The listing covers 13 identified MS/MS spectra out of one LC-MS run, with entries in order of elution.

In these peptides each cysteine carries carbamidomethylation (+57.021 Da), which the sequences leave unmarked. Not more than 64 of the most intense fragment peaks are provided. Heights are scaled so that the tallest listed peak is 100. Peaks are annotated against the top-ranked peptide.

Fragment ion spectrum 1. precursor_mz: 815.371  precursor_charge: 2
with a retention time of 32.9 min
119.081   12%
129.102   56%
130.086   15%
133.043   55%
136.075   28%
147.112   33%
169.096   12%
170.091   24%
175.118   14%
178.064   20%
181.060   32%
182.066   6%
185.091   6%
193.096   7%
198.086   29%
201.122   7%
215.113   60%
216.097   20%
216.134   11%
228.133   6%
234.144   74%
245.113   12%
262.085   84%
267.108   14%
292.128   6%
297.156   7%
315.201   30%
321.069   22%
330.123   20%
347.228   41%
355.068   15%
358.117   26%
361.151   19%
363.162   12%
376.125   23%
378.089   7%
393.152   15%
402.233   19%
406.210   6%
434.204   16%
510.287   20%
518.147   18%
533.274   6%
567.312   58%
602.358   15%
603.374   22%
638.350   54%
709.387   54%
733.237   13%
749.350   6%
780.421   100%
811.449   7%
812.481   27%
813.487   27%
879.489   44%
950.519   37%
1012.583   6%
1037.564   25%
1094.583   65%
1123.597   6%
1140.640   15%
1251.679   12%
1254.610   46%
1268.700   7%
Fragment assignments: y1 at 147.112, y2 at 234.144, y3 at 347.228, y4 at 510.287, y5 at 567.312, y6 at 638.350, y7 at 709.387, y8 at 780.421, y9 at 879.489, y10 at 950.519, y11 at 1037.564, y12 at 1094.583, y13 at 1254.610, b3 at 216.097, b4 at 376.125, y1-H2O at 129.102, y1-NH3 at 130.086, y2-H2O at 216.134, b3-H2O at 198.086, b4-H2O at 358.117, b5-H2O at 518.147, b8-H2O at 733.237, IS internal at 201.122, AGY internal at 292.128, CC internal at 321.069, AAGY internal at 363.162, CCG internal at 378.089, immonium C(cam) at 133.043, immonium Y at 136.075
Plausible peptides:
1) GGTCCGSAVAAAGYISK: firm
Theoretical neutral mass: 1628.7287 Da | Cleavages seen: 14 of 16 | Neutral mass: 1628.727 Da
Likely co-fragmented peptide: NM[+15.9949]VQQAQPISLSPAK, 2+, precursor 814.43. Ions: b2 at 262.085, y3 at 315.201, b3 at 361.151, y4 at 402.233, y8 at 812.481

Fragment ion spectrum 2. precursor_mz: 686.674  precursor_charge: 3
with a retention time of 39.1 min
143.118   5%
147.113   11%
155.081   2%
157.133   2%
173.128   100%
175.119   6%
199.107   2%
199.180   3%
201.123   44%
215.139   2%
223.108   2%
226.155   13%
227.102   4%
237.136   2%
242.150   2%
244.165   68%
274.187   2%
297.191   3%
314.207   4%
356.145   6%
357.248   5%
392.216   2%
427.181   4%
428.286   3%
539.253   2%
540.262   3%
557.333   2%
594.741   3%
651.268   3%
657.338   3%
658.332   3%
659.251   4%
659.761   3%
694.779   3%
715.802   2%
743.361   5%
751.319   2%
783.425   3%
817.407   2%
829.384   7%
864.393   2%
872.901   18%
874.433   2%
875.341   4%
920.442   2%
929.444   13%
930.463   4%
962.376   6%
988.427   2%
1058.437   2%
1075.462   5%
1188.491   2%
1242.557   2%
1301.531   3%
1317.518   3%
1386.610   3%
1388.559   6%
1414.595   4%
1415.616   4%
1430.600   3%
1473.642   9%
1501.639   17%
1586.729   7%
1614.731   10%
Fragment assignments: y1 at 147.113, y2 at 244.165, y3 at 357.248, y4 at 428.286, y5 at 557.333, y7 at 783.425, y7++ at 392.216, y13++ at 743.361, y15++ at 829.384, y16++ at 872.901, y17++ at 929.444, b2 at 201.123, b3 at 314.207, y2-H2O at 226.155, y16-NH3++ at 864.393, y17-H2O++ at 920.442, a2 at 173.128, PE-CO internal at 199.107, PE internal at 227.102, PEE internal at 356.145, PEEA internal at 427.181, PEEAL internal at 540.262
Plausible peptides:
1) SLLSGDTNRDESPEEALPK: firm
Theoretical neutral mass: 2056.9913 Da | Cleavages seen: 10 of 18 | Neutral mass: 2057.000 Da

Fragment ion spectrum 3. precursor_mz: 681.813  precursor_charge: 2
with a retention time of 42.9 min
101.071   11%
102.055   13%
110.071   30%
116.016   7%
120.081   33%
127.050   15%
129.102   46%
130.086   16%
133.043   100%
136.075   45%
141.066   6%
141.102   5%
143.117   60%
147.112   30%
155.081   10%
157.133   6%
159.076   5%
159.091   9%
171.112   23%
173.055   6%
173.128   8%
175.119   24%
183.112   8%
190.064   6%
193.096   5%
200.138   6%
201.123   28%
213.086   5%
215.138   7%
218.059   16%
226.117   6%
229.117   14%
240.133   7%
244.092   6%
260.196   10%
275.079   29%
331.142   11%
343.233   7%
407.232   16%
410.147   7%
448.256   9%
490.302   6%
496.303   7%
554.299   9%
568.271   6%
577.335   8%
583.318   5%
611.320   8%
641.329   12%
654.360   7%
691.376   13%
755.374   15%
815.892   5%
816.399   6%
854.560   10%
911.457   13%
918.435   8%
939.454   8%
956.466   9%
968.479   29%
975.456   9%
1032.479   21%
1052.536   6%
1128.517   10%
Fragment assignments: y1 at 147.112, y2 at 260.196, y3 at 407.232, y4 at 554.299, y5 at 641.329, y6 at 755.374, y7 at 918.435, y8 at 975.456, y9 at 1032.479, b2 at 171.112, b3 at 331.142, y1-H2O at 129.102, y1-NH3 at 130.086, y3-CH4SO at 343.233, y4-CH4SO at 490.302, y5-CH4SO at 577.335, y6-CH4SO at 691.376, y8-CH4SO at 911.457, y9-CH4SO at 968.479, y10-CH4SO at 1128.517, a2 at 143.117, CGG internal at 275.079, immonium F at 120.081, immonium C(cam) at 133.043, immonium Y at 136.075
Plausible peptides:
1) GLCGGYNSFM[+15.9949]IK: firm
Theoretical neutral mass: 1361.6108 Da | Cleavages seen: 10 of 11 | Neutral mass: 1361.611 Da

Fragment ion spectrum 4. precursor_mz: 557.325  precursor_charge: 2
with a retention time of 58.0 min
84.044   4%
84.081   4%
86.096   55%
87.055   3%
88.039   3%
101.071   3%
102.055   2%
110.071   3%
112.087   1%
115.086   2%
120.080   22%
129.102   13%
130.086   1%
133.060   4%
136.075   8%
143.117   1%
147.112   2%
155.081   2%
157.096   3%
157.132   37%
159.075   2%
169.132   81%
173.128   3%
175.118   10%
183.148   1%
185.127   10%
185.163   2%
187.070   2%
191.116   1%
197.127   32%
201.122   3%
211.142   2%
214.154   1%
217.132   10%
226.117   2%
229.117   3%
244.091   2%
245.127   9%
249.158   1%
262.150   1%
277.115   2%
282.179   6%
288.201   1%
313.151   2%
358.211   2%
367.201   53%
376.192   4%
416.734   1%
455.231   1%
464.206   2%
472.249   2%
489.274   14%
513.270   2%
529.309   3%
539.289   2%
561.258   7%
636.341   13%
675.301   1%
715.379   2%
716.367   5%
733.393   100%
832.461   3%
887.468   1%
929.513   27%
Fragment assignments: y1 at 175.118, y2 at 262.150, y3 at 376.192, y4 at 489.274, y5 at 636.341, y6 at 733.393, y6++ at 367.201, y7 at 832.461, y7++ at 416.734, y8 at 929.513, b2 at 185.127, b3 at 282.179, y4-NH3 at 472.249, y6-H2O at 715.379, y6-NH3 at 716.367, a2 at 157.132, PV-CO internal at 169.132, IP-CO internal at 183.148, PV internal at 197.127, IP internal at 211.142, PF-CO internal at 217.132, PF internal at 245.127, PFL internal at 358.211, immonium L/I at 86.096, immonium N at 87.055, immonium R-NH3 at 112.087, immonium F at 120.080
Plausible peptides:
1) AIPVPFLNSR: firm
Theoretical neutral mass: 1112.6342 Da | Cleavages seen: 8 of 9 | Neutral mass: 1112.635 Da

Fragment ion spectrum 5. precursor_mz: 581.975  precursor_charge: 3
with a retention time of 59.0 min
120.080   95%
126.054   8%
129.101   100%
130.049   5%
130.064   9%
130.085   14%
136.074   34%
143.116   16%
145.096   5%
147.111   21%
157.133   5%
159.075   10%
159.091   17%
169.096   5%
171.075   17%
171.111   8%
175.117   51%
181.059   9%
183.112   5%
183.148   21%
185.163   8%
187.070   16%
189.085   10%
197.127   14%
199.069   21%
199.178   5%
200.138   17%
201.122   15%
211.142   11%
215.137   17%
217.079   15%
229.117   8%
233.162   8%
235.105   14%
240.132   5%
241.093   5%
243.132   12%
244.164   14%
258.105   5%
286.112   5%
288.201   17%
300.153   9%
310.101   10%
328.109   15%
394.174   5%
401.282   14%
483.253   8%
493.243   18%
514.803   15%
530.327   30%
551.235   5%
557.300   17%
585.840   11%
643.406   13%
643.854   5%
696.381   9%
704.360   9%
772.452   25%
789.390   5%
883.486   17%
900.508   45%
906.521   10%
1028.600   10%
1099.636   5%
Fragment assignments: y1 at 175.117, y2 at 288.201, y3 at 401.282, y4 at 530.327, y5 at 643.406, y6 at 772.452, y7 at 900.508, y8 at 1028.600, y8++ at 514.803, y9 at 1099.636, y10++ at 585.840, b2 at 217.079, y7-NH3 at 883.486, b2-H2O at 199.069, b3-H2O at 328.109, a2 at 189.085, DAA internal at 258.105, LDA internal at 300.153
Plausible peptides:
1) ESELDAAKQEIELLR: firm
Theoretical neutral mass: 1742.9050 Da | Cleavages seen: 11 of 14 | Neutral mass: 1742.903 Da

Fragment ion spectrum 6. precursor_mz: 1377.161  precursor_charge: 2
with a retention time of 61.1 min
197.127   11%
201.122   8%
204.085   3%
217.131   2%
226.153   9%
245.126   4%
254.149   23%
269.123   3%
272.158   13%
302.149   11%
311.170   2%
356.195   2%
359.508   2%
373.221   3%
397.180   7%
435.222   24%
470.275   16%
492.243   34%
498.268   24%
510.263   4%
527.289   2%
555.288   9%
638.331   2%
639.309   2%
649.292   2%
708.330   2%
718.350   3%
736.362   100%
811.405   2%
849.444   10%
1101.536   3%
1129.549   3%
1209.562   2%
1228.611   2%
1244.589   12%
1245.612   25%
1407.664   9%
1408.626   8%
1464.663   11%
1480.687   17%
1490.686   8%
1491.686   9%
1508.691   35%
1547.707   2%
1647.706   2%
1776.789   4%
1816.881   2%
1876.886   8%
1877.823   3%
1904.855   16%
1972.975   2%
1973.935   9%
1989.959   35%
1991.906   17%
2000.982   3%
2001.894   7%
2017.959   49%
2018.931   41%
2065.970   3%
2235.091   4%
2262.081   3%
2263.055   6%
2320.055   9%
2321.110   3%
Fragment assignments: y4 at 435.222, y5 at 492.243, y6 at 639.309, y7 at 736.362, y8 at 849.444, y12 at 1245.612, y19 at 2065.970, b2 at 201.122, b3 at 272.158, b11 at 1129.549, b12 at 1244.589, b13 at 1407.664, b14 at 1508.691, b17 at 1776.789, b18 at 1904.855, b19 at 2017.959, b21 at 2262.081, y12-NH3 at 1228.611, y17-H2O at 1876.886, y18-NH3 at 1991.906, b3-H2O at 254.149, b14-H2O at 1490.686, b14-NH3 at 1491.686, a14 at 1480.687, a19 at 1989.959, PV internal at 197.127, PF-CO internal at 217.131, PF internal at 245.126, PGN internal at 269.123, PFG internal at 302.149, GPVG internal at 311.170, PGNQ internal at 397.180, PFGPV internal at 498.268, PGNQL internal at 510.263, PFGPVG internal at 555.288
Plausible peptides:
1) TVAVTSEGNNRDYTPGNQLPFGPVGY: firm
Theoretical neutral mass: 2752.3093 Da | Cleavages seen: 13 of 25 | Neutral mass: 2752.307 Da

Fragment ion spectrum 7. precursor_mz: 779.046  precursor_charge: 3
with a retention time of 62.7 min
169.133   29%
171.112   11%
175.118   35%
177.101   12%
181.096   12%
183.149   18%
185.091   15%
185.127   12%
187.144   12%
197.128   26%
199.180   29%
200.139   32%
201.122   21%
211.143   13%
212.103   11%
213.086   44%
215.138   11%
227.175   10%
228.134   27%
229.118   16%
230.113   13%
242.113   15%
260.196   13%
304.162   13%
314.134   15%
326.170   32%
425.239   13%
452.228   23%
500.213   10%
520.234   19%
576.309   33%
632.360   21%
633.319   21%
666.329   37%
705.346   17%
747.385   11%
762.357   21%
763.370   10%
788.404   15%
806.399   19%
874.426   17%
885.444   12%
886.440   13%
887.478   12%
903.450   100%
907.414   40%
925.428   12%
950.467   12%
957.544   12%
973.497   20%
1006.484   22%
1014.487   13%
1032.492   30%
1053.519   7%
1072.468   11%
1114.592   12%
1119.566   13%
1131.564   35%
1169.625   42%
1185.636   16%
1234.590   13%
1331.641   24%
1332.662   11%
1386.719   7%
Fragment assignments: y1 at 175.118, y6 at 576.309, y7 at 705.346, y8 at 806.399, y9 at 903.450, y9++ at 452.228, y10 at 1032.492, y11 at 1131.564, y9-H2O at 885.444, y10-H2O at 1014.487, AGT-H2O internal at 212.103, AGT internal at 230.113, PTD internal at 314.134, VEP internal at 326.170, VVEP internal at 425.239, PTDW internal at 500.213, y9-H2O 13C at 886.440
Plausible peptides:
1) AAFSAGTPTDWVVEPTEGSLSGR: good
Theoretical neutral mass: 2334.1128 Da | Cleavages seen: 7 of 22 | Neutral mass: 2334.116 Da

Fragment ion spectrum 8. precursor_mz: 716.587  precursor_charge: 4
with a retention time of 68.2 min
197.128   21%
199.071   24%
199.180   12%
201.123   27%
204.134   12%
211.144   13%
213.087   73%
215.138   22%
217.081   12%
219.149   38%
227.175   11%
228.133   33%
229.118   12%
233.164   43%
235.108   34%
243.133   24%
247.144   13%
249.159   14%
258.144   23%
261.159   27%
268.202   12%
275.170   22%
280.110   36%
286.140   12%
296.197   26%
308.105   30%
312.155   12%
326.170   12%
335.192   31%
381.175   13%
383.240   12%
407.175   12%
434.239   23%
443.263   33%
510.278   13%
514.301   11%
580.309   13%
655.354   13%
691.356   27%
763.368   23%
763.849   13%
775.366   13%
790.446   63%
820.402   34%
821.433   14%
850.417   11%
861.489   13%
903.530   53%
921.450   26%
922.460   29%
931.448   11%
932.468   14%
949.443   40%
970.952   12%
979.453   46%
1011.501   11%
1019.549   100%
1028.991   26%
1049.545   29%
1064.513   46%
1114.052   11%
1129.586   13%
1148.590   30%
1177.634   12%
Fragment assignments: y7 at 763.368, y8 at 850.417, y9 at 921.450, y10 at 1049.545, y11 at 1177.634, y17++ at 979.453, y18++ at 1028.991, y19++ at 1064.513, y20++ at 1114.052, b2 at 217.081, y2-H2O at 258.144, y11-H2O++ at 580.309, y14-NH3++ at 775.366, y17-NH3++ at 970.952, b2-H2O at 199.071, b3-H2O at 312.155, AVD internal at 286.140, CFV internal at 407.175, y9 13C at 922.460
Plausible peptides:
1) ESLCFVAVDFEEEMKKASESSALEK: good
Theoretical neutral mass: 2862.3303 Da | Cleavages seen: 10 of 24 | Neutral mass: 2862.319 Da
Likely co-fragmented peptide: HILESPLLVEPTVDIAFTR, 3+, precursor 717.40. Ions: b7 at 790.446, b8 at 903.530, y9 at 1019.549, y10 at 1148.590

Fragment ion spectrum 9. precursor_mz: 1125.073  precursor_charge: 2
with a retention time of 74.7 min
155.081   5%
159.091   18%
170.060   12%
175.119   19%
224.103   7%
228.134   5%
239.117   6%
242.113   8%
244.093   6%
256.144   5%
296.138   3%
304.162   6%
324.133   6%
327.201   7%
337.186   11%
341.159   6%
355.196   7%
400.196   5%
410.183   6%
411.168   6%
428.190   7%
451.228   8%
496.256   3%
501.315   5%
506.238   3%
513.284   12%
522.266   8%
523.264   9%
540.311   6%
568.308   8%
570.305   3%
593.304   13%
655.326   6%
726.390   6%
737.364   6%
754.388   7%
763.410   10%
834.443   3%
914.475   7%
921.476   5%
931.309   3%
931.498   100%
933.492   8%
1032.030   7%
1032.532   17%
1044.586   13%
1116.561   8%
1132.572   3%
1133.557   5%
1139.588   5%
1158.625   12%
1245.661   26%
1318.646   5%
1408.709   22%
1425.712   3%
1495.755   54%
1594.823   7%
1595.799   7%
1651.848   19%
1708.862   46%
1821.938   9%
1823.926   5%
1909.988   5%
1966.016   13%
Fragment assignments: y1 at 175.119, y2 at 304.162, y3 at 451.228, y4 at 522.266, y5 at 593.304, y7 at 763.410, y8 at 834.443, y9 at 931.498, y10 at 1044.586, y11 at 1158.625, y12 at 1245.661, y13 at 1408.709, y14 at 1495.755, y15 at 1594.823, y16 at 1651.848, y17 at 1708.862, y18 at 1821.938, y20 at 1966.016, y21++ at 1032.030, b3 at 341.159, b4 at 428.190, b7 at 655.326, b8 at 754.388, b13 at 1318.646, y9-NH3 at 914.475, b4-H2O at 410.183, b5-H2O at 523.264, a2 at 256.144, a4 at 400.196, a8 at 726.390, parent-NH3++ at 1116.561, PG internal at 155.081, PGS-H2O internal at 224.103, NI internal at 228.134, PGS internal at 242.113, IGGV internal at 327.201, PGSI internal at 355.196, immonium W at 159.091
Plausible peptides:
1) WPGSIGGVSYSNIPAGLAAFER: firm
Theoretical neutral mass: 2248.1277 Da | Cleavages seen: 20 of 21 | Neutral mass: 2248.131 Da

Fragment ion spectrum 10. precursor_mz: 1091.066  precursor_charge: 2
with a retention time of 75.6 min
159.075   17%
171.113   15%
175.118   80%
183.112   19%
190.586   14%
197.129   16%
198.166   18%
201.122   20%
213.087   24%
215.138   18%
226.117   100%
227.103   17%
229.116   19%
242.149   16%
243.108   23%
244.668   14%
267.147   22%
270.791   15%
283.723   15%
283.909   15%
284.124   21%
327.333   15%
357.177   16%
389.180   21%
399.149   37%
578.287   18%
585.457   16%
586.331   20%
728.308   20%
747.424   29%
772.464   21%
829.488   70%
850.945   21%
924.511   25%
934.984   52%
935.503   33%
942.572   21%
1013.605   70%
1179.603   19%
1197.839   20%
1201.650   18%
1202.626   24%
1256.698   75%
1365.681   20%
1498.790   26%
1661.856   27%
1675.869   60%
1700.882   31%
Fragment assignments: y1 at 175.118, y7 at 772.464, y8 at 829.488, y9 at 942.572, y10 at 1013.605, y12 at 1256.698, y15 at 1498.790, y16 at 1661.856, y18-H2O++ at 934.984, a2 at 267.147, ALG internal at 242.149, GNA internal at 243.108, PQY internal at 389.180
Plausible peptides:
1) FFPQYGNAGWALGSNGLLLR: good
Theoretical neutral mass: 2180.1167 Da | Cleavages seen: 8 of 19 | Neutral mass: 2180.117 Da

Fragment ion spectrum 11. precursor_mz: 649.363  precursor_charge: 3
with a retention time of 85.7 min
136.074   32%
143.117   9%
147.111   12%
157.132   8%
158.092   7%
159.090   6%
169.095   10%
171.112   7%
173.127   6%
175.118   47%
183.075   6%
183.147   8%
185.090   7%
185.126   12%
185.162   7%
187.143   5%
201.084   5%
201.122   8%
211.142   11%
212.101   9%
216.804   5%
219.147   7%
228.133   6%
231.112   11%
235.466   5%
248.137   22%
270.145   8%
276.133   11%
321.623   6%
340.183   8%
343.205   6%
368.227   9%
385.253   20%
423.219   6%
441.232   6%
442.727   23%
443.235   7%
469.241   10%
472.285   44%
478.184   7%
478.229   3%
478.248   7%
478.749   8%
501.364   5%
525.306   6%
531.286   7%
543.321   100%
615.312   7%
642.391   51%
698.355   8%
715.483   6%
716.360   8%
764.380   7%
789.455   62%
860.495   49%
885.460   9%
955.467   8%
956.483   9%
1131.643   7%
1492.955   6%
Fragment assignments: y1 at 175.118, y3 at 385.253, y4 at 472.285, y5 at 543.321, y6 at 642.391, y7 at 789.455, y8 at 860.495, y11 at 1131.643, b2 at 276.133, b5 at 615.312, b6 at 716.360, y1-NH3 at 158.092, y3-NH3 at 368.227, y4-NH3++ at 228.133, y5-H2O at 525.306, b4-NH3 at 469.241, b6-H2O at 698.355, a2 at 248.137, VA-CO internal at 143.117, AL-CO internal at 157.132, VA internal at 171.112, TV-CO internal at 173.127, PL-CO internal at 183.147, SP internal at 185.090, AL internal at 185.126, TV internal at 201.122, PL internal at 211.142, PLE internal at 340.183, PLET internal at 441.232
Plausible peptides:
1) QFPLETVSALAFVASPLR: firm
Theoretical neutral mass: 1945.0673 Da | Cleavages seen: 11 of 17 | Neutral mass: 1945.067 Da

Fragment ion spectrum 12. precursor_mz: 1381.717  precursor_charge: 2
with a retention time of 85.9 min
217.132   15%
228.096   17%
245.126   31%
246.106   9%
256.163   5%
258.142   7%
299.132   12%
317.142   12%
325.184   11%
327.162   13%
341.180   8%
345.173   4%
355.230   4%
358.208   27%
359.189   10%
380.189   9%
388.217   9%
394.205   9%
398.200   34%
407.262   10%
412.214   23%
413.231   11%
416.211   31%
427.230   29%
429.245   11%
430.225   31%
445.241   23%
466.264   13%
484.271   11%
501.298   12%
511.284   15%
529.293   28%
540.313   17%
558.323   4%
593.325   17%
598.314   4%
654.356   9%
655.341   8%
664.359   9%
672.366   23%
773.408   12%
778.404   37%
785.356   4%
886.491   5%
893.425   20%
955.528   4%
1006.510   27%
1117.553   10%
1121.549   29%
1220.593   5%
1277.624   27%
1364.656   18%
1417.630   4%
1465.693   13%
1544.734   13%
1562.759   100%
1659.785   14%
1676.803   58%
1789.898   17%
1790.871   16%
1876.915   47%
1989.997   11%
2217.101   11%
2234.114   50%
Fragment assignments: y3 at 407.262, y5 at 593.325, y6 at 664.359, y7 at 778.404, y8 at 893.425, y9 at 1006.510, y10 at 1121.549, y11 at 1220.593, y12 at 1277.624, y13 at 1364.656, y14 at 1465.693, y15 at 1562.759, y16 at 1676.803, y17 at 1789.898, y18 at 1876.915, y19 at 1989.997, y21 at 2234.114, y21++ at 1117.553, b3 at 258.142, b4 at 345.173, b5 at 416.211, b6 at 529.293, b8 at 773.408, b9 at 886.491, y15-H2O at 1544.734, y16-NH3 at 1659.785, y21-NH3 at 2217.101, b4-H2O at 327.162, b5-H2O at 398.200, b6-H2O at 511.284, a5 at 388.217, a6 at 501.298, PF-CO internal at 217.132, SSA-H2O internal at 228.096, PF internal at 245.126, SSA internal at 246.106, INP internal at 325.184, LPF internal at 358.208, SSAL internal at 359.189, SINP internal at 412.214, ALPF internal at 429.245, PFLS internal at 445.241, PFLSI internal at 558.323, PFLSIN internal at 672.366
Plausible peptides:
1) AVSSALPFLSINPTSGVDLDNAGEFLK: firm
Theoretical neutral mass: 2761.4174 Da | Cleavages seen: 20 of 26 | Neutral mass: 2761.419 Da

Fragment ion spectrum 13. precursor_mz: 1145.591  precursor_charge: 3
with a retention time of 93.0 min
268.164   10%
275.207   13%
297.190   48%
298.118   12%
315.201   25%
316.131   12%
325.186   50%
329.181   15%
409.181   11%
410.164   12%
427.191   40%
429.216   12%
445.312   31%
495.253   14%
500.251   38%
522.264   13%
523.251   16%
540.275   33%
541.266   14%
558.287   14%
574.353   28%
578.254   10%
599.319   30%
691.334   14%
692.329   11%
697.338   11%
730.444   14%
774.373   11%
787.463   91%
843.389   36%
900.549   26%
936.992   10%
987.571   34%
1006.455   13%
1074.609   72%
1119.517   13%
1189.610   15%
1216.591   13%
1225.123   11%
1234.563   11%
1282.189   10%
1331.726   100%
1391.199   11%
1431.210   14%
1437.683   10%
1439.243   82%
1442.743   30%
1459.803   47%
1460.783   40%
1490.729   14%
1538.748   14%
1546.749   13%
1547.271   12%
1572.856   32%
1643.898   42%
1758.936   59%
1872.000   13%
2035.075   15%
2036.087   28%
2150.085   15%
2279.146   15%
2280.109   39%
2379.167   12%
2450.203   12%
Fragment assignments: y2 at 275.207, y4 at 445.312, y5 at 574.353, y7 at 730.444, y8 at 787.463, y9 at 900.549, y10 at 987.571, y11 at 1074.609, y13 at 1331.726, y14 at 1459.803, y15 at 1572.856, y16 at 1643.898, y17 at 1758.936, y18 at 1872.000, y19 at 2035.075, y20 at 2150.085, y21 at 2279.146, y22++ at 1189.610, y23++ at 1225.123, y27++ at 1439.243, b6 at 558.287, y14-NH3 at 1442.743, b4-H2O at 325.186, b6-H2O at 540.275, b6-NH3 at 541.266, PSM-H2O internal at 298.118, PSM internal at 316.131, TIN internal at 329.181, PSML internal at 429.216, PSMLA internal at 500.251, PSMLAV internal at 599.319, y19 13C at 2036.087
Plausible peptides:
1) GATINTPSMLAVEDYIDALQWASSIGGVEGLKK: firm
Theoretical neutral mass: 3433.7439 Da | Cleavages seen: 20 of 32 | Neutral mass: 3433.751 Da

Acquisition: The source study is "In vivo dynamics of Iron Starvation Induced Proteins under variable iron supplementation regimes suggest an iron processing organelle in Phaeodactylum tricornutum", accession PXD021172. The biological material was derived from Phaeodactylum tricornutum. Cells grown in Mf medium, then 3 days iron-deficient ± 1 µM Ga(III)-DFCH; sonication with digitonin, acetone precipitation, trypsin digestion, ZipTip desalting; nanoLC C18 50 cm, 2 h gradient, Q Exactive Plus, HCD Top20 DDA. Recorded for this sample: material: cells. Protease used: trypsin. Instrument used: Q Exactive Plus.